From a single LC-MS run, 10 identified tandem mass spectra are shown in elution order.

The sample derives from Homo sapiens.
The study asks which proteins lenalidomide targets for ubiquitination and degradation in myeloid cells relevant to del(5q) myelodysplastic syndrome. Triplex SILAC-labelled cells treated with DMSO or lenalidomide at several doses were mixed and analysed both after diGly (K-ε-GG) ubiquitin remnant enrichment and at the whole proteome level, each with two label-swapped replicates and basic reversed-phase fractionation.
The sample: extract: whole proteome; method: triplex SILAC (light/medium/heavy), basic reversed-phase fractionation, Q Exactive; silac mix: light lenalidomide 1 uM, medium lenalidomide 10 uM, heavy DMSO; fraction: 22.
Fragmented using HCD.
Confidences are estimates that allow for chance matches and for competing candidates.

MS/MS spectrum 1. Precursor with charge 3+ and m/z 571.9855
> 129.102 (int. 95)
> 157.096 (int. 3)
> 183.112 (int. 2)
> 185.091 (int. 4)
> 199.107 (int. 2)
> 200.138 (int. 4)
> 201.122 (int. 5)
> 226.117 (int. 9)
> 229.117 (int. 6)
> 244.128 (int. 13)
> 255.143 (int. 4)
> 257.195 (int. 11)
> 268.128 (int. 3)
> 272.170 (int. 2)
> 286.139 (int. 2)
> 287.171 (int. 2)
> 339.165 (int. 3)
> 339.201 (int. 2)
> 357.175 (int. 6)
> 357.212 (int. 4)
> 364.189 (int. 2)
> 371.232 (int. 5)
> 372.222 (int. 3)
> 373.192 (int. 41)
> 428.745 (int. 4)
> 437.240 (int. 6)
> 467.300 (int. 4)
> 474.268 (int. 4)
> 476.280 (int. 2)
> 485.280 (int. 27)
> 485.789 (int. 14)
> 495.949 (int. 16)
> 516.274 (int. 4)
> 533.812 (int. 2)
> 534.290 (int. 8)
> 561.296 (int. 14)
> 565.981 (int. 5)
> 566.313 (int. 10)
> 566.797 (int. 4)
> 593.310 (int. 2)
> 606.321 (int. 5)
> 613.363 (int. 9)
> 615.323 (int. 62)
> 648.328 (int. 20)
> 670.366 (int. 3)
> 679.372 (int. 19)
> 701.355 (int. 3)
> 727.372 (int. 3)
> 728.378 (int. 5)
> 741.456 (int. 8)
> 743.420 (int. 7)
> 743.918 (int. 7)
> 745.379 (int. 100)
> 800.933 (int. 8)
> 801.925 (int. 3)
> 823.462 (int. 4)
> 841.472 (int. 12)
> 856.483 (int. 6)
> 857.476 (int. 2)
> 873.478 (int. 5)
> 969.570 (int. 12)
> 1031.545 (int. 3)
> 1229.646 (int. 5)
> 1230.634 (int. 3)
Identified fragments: 272.17: y2+ +PR; 474.27: y4+ +TT; 561.30: y5+ +S; 648.33: y6+ +S; 745.38: y7+ +P; 373.19: y7++; 873.48: y8+ +K; 437.24: y8++; 1031.55: y10+ +SA; 516.27: y10++; 566.80: y11++ +T; 1229.65: y12+ +P; 615.32: y12++; 679.37: y13++ +K; 743.42: y14++ +K; 495.95: y14+++; 800.93: y15++ +D; 534.29: y15+++; 229.12: b2+ +ID; 357.21: b3+ +K; 841.47: b8+; 969.57: b9+ +K; 485.28: b9++; 533.81: b10++ +P; 255.14: y2-NH3+; 727.37: y7-H2O+; 364.19: y7-H2O++; 606.32: y12-H2O++; 670.37: y13-H2O++; 339.20: b3-H2O+; 467.30: b4-H2O+; 823.46: b8-H2O+; 476.28: b9-H2O++; 201.12: a2+; 565.98: p-H2O+++; 566.31: p-NH3+++; 857.48: p++; 157.10: internal PS-CO; 185.09: internal PS; 199.11: internal PT; 200.14: internal AK; 244.13: internal DK; 257.20: internal KK; 268.13: internal PTS-H2O; 286.14: internal PTS; 287.17: internal SAK; 357.18: internal PTSA; 372.22: internal DKK; 743.92: y14++ isotope
Peptide: IDKKPTSAKPSSTTPR
Confidence: very high, 99%
Next best: none close
Intensity explained: 75% | Measured neutral mass: 1712.935 Da

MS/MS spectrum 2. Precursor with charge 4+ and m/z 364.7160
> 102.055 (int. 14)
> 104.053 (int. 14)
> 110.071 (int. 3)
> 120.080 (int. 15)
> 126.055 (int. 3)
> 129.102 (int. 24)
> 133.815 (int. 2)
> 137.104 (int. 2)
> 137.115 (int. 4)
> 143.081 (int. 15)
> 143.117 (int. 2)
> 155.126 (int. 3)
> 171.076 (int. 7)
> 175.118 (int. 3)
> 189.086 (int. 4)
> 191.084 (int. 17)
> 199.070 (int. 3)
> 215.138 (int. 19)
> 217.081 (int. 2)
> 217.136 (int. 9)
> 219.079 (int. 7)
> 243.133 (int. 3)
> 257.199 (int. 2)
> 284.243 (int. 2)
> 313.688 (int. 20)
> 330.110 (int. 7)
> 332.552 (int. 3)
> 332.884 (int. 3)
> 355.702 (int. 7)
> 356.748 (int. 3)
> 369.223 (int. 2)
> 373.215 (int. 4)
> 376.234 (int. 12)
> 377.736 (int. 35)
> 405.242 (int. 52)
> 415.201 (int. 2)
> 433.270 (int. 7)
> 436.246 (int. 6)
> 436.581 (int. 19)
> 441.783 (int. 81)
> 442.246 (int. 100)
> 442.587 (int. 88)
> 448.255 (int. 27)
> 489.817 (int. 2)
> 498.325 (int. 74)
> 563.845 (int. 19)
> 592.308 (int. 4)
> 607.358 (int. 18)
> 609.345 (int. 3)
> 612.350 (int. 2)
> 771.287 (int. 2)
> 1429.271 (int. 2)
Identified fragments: 175.12: y1+ +R; 373.22: y3+ +PT; 313.69: y5++ +PR; 377.74: y6++ +K; 441.78: y7++ +K; 498.33: y8++ +I; 332.55: y8+++; 563.85: y9++ +M; 376.23: y9+++; 607.36: y10++ +S; 405.24: y10+++; 448.26: y11+++ +E; 243.13: b2+ +LE; 609.35: y5-NH3+; 369.22: y6-NH3++; 433.27: y7-NH3++; 489.82: y8-NH3++; 215.14: a2+; 189.09: internal ES-CO; 191.08: internal SM-CO; 199.07: internal ES-H2O; 217.08: internal ES; 219.08: internal SM; 102.06: immonium E; 104.05: immonium M; 332.88: y8+++ isotope
Peptide: LESMIKKPRPTR
Confidence: very high, 99%
Next best: none close
Intensity explained: 57% | Measured neutral mass: 1454.835 Da

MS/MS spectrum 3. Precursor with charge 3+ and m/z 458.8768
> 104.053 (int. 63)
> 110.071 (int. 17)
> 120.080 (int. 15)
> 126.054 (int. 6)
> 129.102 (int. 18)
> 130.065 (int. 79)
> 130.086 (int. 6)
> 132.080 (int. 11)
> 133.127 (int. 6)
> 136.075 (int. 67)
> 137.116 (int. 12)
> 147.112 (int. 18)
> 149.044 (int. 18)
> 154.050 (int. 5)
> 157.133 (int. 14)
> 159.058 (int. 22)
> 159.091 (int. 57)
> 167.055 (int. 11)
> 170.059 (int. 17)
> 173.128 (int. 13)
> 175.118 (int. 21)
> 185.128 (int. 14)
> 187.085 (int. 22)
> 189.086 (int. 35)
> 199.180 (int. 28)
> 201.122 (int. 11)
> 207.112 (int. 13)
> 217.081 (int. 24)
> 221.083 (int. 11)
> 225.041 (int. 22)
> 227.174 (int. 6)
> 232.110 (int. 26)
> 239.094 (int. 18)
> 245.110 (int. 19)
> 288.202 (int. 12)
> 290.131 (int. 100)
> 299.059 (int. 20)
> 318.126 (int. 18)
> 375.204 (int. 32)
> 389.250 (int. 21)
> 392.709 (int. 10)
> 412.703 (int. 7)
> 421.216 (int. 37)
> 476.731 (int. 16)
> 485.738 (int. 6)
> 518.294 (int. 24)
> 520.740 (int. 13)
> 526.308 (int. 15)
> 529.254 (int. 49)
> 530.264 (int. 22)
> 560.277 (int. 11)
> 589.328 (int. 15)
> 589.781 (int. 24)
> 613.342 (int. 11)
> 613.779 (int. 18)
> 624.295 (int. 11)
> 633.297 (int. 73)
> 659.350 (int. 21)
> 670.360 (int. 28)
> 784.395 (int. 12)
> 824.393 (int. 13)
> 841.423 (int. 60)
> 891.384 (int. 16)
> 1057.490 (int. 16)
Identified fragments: 175.12: y1+ +R; 288.20: y2+ +I; 389.25: y3+ +T; 526.31: y4+ +H; 613.34: y5+ +S; 670.36: y6+ +G; 784.40: y7+ +N; 392.71: y7++; 841.42: y8+ +G; 421.22: y8++; 485.74: y9++ +E; 1057.49: y10+ +S; 529.25: y10++; 318.13: b2+ +MW; 824.39: y8-NH3+; 412.70: y8-NH3++; 476.73: y9-H2O++; 520.74: y10-NH3++; 613.78: y11-NH3++; 290.13: a2+; 189.09: internal SE-CO; 217.08: internal SE; 104.05: immonium M; 110.07: immonium H; 159.09: immonium W
Peptide: MWSEGNGSHTIR
Confidence: very high, 99%
Next best: none close
Intensity explained: 46% | Measured neutral mass: 1373.609 Da

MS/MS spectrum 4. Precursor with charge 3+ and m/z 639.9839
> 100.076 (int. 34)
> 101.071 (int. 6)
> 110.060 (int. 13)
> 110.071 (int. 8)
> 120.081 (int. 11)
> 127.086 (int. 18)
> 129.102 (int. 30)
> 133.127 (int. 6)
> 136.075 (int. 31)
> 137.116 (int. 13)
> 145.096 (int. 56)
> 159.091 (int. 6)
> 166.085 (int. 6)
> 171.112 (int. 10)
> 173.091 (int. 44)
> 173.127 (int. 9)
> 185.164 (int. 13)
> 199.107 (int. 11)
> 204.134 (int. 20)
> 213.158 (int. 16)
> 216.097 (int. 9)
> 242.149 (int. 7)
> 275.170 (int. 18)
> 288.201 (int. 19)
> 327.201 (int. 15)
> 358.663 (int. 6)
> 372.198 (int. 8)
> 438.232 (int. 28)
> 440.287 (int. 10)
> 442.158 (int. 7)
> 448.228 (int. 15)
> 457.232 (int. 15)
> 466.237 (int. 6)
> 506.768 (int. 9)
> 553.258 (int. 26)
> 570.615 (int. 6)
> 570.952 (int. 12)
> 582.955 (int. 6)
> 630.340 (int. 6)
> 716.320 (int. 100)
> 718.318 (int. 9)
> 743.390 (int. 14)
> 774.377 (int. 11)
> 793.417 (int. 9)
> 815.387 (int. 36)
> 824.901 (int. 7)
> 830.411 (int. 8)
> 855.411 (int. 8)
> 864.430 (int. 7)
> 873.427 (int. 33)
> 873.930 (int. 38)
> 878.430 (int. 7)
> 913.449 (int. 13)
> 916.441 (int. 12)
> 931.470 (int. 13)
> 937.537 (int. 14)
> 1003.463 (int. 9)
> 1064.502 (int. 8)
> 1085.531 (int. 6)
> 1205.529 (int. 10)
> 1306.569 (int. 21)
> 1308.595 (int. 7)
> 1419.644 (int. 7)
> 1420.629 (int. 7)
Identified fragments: 204.13: y2+ +GK; 275.17: y3+ +A; 438.23: y4+ +Y; 553.26: y5+ +D; 716.32: y6+ +Y; 358.66: y6++; 815.39: y7+ +V; 916.44: y8+ +T; 1003.46: y9+ +S; 1205.53: y11+ +SD; 1306.57: y12+ +T; 1419.64: y13+ +L; 774.38: y14++ +K; 824.90: y15++ +T; 873.43: y16++ +P; 173.09: b2+ +AT; 129.10: y1-H2O+; 864.43: y16-H2O++; 1085.53: b11-H2O+; 145.10: a2+; 242.15: a3+; 171.11: internal TP-CO; 199.11: internal TP; 327.20: internal PTK; 440.29: internal PTKL; 442.16: internal YDY; 136.08: immonium Y; 873.93: y16++ isotope
Peptide: ATPTKLTSDSTVYDYAGK
Confidence: very high, 99%
Next best: none close
Intensity explained: 61% | Measured neutral mass: 1916.930 Da

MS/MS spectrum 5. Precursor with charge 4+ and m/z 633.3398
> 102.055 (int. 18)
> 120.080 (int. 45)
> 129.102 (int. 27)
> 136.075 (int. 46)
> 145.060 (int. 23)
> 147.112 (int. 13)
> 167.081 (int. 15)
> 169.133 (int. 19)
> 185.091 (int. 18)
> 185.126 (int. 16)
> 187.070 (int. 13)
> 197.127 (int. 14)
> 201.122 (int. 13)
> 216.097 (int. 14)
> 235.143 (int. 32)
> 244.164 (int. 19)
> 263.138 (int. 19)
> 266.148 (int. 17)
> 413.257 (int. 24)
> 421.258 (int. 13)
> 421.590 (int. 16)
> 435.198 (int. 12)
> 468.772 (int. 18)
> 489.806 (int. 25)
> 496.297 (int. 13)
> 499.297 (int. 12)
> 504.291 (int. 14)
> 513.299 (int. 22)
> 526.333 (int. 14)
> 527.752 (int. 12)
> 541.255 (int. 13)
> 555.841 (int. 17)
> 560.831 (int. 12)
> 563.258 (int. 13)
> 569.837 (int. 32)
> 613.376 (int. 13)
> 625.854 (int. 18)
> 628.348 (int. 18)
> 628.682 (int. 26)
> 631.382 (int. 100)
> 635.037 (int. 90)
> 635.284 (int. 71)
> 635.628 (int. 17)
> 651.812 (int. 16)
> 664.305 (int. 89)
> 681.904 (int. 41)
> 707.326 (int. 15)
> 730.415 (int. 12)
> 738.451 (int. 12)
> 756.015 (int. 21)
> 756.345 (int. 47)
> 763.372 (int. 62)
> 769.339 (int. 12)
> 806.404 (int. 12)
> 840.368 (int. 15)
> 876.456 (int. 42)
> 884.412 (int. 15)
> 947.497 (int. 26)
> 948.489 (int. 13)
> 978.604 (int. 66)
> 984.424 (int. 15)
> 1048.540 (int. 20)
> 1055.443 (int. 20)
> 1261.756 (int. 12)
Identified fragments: 147.11: y1+ +K; 244.16: y2+ +P; 526.33: y5+ +GPK; 978.60: y9+; 489.81: y9++; 1261.76: y12+ +PSV; 631.38: y12++; 421.26: y12+++; 681.90: y13++ +T; 738.45: y14++ +L; 145.06: b2+ +SG; 216.10: b3+ +A; 541.26: b6+ +PVE; 984.42: b11+; 129.10: y1-H2O+; 102.06: immonium E; 421.59: y12+++ isotope
Peptide: SGAPVEGAGEEALTPSVPINKGPKPK
Confidence: high, 90%
Next best: none close
Intensity explained: 28% | Measured neutral mass: 2529.330 Da

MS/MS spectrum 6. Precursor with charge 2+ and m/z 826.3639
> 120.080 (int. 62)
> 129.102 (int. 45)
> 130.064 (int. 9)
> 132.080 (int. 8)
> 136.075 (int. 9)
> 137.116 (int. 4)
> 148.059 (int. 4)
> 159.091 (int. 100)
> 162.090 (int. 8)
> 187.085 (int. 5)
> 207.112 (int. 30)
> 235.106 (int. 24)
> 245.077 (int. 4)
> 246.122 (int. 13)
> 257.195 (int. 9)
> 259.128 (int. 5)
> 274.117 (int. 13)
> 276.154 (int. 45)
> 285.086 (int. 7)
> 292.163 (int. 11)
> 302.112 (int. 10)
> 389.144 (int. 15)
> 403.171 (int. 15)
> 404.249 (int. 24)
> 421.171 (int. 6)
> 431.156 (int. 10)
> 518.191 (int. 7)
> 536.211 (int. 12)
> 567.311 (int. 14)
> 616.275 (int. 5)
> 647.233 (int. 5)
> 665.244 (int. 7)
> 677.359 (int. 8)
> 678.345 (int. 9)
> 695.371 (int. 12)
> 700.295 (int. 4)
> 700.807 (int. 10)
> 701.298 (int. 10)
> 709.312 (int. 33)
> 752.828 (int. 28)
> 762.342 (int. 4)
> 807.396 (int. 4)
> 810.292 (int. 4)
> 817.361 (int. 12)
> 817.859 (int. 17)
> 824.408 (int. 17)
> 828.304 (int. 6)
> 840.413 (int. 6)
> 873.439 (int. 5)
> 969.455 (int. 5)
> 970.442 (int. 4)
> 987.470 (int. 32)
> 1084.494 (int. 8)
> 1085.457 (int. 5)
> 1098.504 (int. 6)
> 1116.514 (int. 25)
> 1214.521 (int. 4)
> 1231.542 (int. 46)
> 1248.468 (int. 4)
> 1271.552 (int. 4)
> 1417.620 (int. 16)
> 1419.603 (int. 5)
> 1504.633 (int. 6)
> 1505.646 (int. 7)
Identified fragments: 148.06: y1+ +E; 276.15: y2+ +K; 404.25: y3+ +K; 567.31: y4+ +Y; 695.37: y5+ +Q; 824.41: y6+ +E; 987.47: y7+ +Y; 1116.51: y8+ +E; 1231.54: y9+ +D; 616.28: y9++; 1417.62: y10+ +W; 709.31: y10++; 1504.63: y11+ +S; 235.11: b2+ +FS; 536.21: b4+ +WD; 665.24: b5+ +E; 828.30: b6+ +Y; 1248.47: b9+ +EQY; 752.83: b11++ +KK; 259.13: y2-NH3+; 677.36: y5-H2O+; 678.35: y5-NH3+; 969.46: y7-H2O+; 970.44: y7-NH3+; 1098.50: y8-H2O+; 1214.52: y9-NH3+; 700.81: y10-NH3++; 403.17: b3-H2O+; 647.23: b5-H2O+; 207.11: a2+; 817.36: p-H2O++; 817.86: p-NH3++; 245.08: internal DE; 246.12: internal SW-CO; 257.20: internal KK; 274.12: internal SW; 292.16: internal YK; 302.11: internal WD; 389.14: internal SWD; 421.17: internal YEQ; 431.16: internal WDE; 120.08: immonium F; 136.08: immonium Y; 159.09: immonium W; 1505.65: y11+ isotope
Peptide: FSWDEYEQYKKE
Confidence: very high, 99%
Next best: none close
Intensity explained: 83% | Measured neutral mass: 1650.713 Da

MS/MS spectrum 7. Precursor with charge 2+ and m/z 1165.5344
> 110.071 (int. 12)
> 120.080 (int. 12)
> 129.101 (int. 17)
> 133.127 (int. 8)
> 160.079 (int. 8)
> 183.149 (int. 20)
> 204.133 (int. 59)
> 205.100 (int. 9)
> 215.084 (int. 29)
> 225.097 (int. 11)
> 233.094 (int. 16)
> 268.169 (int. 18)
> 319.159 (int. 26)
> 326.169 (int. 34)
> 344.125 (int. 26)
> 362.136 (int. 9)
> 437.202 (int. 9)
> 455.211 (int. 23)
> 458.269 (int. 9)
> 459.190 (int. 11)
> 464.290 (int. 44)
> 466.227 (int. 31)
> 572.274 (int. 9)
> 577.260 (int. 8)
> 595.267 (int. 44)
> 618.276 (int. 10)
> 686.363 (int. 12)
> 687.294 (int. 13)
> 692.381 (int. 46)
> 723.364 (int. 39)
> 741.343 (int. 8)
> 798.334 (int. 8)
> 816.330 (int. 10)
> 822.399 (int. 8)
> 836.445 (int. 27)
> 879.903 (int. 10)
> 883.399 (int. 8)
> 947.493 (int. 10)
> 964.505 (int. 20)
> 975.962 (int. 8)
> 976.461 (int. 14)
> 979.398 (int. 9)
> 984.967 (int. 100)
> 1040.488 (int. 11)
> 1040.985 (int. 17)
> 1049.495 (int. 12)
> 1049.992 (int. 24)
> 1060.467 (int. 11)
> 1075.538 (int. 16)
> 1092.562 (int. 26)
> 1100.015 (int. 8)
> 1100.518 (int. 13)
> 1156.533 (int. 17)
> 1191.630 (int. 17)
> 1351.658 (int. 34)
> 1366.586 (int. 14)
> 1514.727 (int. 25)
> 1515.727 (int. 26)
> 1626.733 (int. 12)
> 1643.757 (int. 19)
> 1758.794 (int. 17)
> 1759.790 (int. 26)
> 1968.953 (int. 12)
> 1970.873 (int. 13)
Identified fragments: 204.13: y2+ +GK; 319.16: y3+ +D; 466.23: y4+ +F; 595.27: y5+ +E; 723.36: y6+ +K; 836.45: y7+ +L; 964.51: y8+ +Q; 1092.56: y9+ +Q; 1191.63: y10+ +V; 1351.66: y11+ +C[+57.0215]; 1514.73: y12+ +Y; 1643.76: y13+ +E; 822.40: y13++; 1758.79: y14+ +D; 879.90: y14++; 1968.95: y16+ +PI; 984.97: y16++; 1049.50: y17++ +E; 1100.02: y18++ +T; 233.09: b2+ +MT; 362.14: b3+ +E; 459.19: b4+ +P; 572.27: b5+ +I; 687.29: b6+ +D; 816.33: b7+ +E; 979.40: b8+ +Y; 129.10: y1-H2O+; 577.26: y5-H2O+; 947.49: y8-NH3+; 1075.54: y9-NH3+; 1626.73: y13-NH3+; 975.96: y16-H2O++; 976.46: y16-NH3++; 1040.49: y17-H2O++; 1040.99: y17-NH3++; 215.08: b2-H2O+; 344.13: b3-H2O+; 798.33: b7-H2O+; 205.10: a2+; 1156.53: p-H2O++; 326.17: internal PID; 455.21: internal EPID; 618.28: internal PIDEY; 120.08: immonium F; 1049.99: y17++ isotope; 1100.52: y18++ isotope; 1515.73: y12+ isotope; 1759.79: y14+ isotope
Peptide: MTEPIDEYC[+57.0215]VQQLKEFDGK
Confidence: very high, 99%
Next best: none close
Intensity explained: 80% | Measured neutral mass: 2329.054 Da

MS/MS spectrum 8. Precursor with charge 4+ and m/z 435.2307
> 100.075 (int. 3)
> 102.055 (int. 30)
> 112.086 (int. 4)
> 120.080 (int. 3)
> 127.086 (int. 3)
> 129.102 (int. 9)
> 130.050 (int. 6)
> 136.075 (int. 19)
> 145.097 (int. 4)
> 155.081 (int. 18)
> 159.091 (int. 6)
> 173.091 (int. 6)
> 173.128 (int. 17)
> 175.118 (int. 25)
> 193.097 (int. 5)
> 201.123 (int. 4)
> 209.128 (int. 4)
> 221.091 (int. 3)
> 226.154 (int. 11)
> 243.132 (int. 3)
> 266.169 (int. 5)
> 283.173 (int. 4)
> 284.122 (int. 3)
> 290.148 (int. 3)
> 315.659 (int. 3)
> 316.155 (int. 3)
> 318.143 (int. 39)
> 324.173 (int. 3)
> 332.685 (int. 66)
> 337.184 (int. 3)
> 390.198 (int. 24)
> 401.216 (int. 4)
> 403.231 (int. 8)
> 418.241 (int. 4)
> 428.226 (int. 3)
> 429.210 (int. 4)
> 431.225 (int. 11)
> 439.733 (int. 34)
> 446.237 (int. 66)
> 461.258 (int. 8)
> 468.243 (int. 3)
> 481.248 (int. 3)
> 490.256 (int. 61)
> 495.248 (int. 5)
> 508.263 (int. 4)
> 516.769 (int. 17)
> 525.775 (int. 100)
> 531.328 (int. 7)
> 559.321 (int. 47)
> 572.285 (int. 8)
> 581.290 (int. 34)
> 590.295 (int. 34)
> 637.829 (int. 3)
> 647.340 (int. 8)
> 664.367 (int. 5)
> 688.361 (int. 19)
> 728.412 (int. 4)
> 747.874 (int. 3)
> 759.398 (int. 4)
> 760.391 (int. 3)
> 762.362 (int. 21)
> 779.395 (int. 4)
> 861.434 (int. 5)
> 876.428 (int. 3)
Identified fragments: 175.12: y1+ +R; 664.37: y4+ +WFR; 332.69: y4++; 779.40: y5+ +D; 390.20: y5++; 439.73: y6++ +V; 490.26: y7++ +T; 525.78: y8++ +A; 590.30: y9++ +E; 226.15: b2+ +KP; 283.17: b3+ +G; 446.24: b4+ +Y; 559.32: b5+ +L; 688.36: b6+ +E; 759.40: b7+ +A; 461.26: y3-NH3+; 647.34: y4-NH3+; 324.17: y4-NH3++; 762.36: y5-NH3+; 861.43: y6-NH3+; 481.25: y7-H2O++; 516.77: y8-H2O++; 581.29: y9-H2O++; 637.83: y10-H2O++; 747.87: y12-H2O++; 209.13: b2-NH3+; 428.23: b4-H2O+; 429.21: b4-NH3+; 418.24: a4+; 531.33: a5+; 127.09: internal PG-CO; 145.10: internal AT-CO; 155.08: internal PG; 173.09: internal AT; 173.13: internal TV-CO; 193.10: internal GY-CO; 201.12: internal TV; 221.09: internal GY; 243.13: internal LE; 318.14: internal PGY; 431.23: internal PGYL; 102.06: immonium E; 112.09: immonium R-NH3; 120.08: immonium F; 136.08: immonium Y; 159.09: immonium W
Peptide: KPGYLEATVDWFRR
Confidence: very high, 99%
Next best: none close
Intensity explained: 91% | Measured neutral mass: 1736.894 Da

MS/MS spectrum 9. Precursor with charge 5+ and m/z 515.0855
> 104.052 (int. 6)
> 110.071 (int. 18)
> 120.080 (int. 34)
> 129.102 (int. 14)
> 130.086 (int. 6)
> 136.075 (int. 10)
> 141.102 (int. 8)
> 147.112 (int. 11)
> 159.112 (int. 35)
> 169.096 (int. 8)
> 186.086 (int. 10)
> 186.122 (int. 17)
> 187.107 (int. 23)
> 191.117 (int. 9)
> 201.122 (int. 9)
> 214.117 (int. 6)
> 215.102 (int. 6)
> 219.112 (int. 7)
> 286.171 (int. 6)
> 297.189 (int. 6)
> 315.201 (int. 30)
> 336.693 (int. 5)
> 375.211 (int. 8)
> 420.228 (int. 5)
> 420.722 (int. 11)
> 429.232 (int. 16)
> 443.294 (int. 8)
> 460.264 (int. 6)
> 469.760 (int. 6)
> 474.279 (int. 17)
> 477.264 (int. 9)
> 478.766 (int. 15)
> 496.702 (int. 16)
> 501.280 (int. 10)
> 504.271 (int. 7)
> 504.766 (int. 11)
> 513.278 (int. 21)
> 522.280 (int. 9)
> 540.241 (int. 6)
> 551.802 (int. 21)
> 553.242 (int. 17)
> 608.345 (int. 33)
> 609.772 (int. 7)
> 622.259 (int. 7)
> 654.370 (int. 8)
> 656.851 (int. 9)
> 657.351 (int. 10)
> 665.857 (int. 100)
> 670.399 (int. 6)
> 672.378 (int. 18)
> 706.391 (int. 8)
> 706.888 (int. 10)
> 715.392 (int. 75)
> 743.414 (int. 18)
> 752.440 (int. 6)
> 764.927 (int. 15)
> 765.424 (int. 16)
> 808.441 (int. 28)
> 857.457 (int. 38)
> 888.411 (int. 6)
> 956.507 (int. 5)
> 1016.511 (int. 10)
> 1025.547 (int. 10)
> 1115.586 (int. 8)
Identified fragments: 147.11: y1+ +K; 315.20: y3+ +PA; 443.29: y4+ +K; 501.28: y8++; 551.80: y9++ +T; 608.35: y10++ +L; 665.86: y11++ +D; 715.39: y12++ +V; 477.26: y12+++; 764.93: y13++ +V; 808.44: y14++ +S; 219.11: b2+ +AF; 375.21: b3+ +R; 474.28: b4+ +V; 286.17: b5++ +P; 672.38: b6+ +T; 336.69: b6++; 743.41: b7+ +A; 857.46: b8+ +N; 429.23: b8++; 478.77: b9++ +V; 522.28: b10++ +S; 129.10: y1-H2O+; 130.09: y1-NH3+; 201.12: y2-NH3+; 297.19: y3-H2O+; 656.85: y11-H2O++; 706.39: y12-H2O++; 654.37: b6-H2O+; 420.23: b8-H2O++; 420.72: b8-NH3++; 469.76: b9-H2O++; 1025.55: b10-H2O+; 513.28: b10-H2O++; 191.12: a2+; 141.10: internal PA-CO; 159.11: internal VS-CO; 169.10: internal PA; 186.09: internal AN; 186.12: internal NV-CO; 187.11: internal VS; 214.12: internal NV; 215.10: internal VD; 120.08: immonium F; 657.35: y11-H2O++ isotope; 706.89: y12-H2O++ isotope; 765.42: y13++ isotope
Peptide: AFRVPTANVSVVDLTC[+57.0215]RLEKPAK
Confidence: very high, 99%
Next best: none close
Intensity explained: 84% | Measured neutral mass: 2570.391 Da

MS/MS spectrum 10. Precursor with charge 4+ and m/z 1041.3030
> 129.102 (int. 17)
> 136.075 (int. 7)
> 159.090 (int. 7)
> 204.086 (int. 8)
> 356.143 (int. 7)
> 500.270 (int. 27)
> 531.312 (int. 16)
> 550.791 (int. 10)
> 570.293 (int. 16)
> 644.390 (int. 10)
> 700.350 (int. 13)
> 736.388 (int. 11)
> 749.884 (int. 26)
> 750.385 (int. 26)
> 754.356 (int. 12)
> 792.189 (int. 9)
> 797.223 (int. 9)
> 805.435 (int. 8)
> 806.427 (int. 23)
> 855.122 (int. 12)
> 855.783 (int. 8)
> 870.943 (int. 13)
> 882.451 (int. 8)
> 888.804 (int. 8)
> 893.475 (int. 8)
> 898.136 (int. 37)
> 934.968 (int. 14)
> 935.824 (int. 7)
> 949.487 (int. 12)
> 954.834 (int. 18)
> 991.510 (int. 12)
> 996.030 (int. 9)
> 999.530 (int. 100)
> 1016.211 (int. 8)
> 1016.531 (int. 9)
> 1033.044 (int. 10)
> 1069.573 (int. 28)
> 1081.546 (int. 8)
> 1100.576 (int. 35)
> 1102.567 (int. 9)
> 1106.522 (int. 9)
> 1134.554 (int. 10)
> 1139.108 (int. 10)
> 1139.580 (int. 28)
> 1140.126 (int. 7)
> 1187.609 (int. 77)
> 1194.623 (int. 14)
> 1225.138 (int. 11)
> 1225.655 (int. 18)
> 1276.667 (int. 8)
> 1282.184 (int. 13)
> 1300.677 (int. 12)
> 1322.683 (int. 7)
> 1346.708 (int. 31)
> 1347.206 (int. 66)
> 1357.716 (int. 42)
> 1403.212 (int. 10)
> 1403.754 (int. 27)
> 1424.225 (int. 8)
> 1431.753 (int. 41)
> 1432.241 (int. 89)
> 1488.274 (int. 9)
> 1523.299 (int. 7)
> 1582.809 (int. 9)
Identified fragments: 531.31: y5+; 644.39: y6+ +L; 999.53: y9+ +PEE; 500.27: y9++; 1100.58: y10+ +T; 550.79: y10++; 1187.61: y11+ +S; 1300.68: y12+ +I; 1357.72: y13+ +G; 888.80: y24+++; 1139.58: b10+; 570.29: b10++; 700.35: b12++ +PY; 749.88: b13++ +V; 806.43: b14++ +I; 934.97: b16++ +QE; 991.51: b17++ +L; 1069.57: b18++ +R; 1282.18: b22++; 855.12: b22+++; 1346.71: b23++ +E; 898.14: b23+++; 935.82: b24+++ +L; 1431.75: b25++ +G; 954.83: b25+++; 1582.81: y15-NH3+; 1139.11: y21-NH3++; 1523.30: b27-NH3++; 356.14: internal PEE; 136.08: immonium Y; 750.39: b13++ isotope; 1347.21: b23++ isotope
Peptide: DKAGPHKEIYPYVIQELRPTLNELGISTPEELGLDKV
Confidence: high, 90%
Next best: none close
Intensity explained: 66% | Measured neutral mass: 4161.183 Da